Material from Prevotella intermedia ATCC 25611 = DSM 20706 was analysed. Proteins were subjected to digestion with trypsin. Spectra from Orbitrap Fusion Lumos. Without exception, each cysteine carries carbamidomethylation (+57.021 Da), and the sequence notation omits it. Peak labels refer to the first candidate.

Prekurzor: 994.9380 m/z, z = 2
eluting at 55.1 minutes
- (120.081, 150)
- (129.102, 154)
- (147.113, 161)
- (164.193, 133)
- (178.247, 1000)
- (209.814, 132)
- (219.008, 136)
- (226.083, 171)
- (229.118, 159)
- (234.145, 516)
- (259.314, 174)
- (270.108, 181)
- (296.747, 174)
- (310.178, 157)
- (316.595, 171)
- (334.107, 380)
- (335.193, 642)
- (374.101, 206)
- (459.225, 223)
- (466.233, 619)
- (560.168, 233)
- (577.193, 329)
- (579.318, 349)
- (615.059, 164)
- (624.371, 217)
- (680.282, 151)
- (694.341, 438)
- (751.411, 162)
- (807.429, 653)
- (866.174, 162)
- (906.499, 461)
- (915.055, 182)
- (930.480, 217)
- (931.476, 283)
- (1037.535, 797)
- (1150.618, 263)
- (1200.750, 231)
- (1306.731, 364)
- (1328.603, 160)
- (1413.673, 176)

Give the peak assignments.
y(9) = 1037.535; y(7) = 807.429; y(3) = 335.193; y(4) = 466.233; y(2) = 234.145; y(8) = 906.499; y(6) = 694.341; b(3) = 334.107; y(5) = 579.318; b(5) = 577.193; y(10) = 1150.618; b(5)-NH3 = 560.168; int DIMV = 459.225; b(3)-CH4SO = 270.108; y(1) = 147.113; int DI = 229.118; y(1)-H2O = 129.102

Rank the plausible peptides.
DAM(ox)NEM(ox)DIMVLDIMTSK
Match confidence: very strong, 99%

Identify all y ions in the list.
y1, y2, y3, y4, y5, y6, y7, y8, y9 and y10.

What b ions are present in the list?
b3 and b5.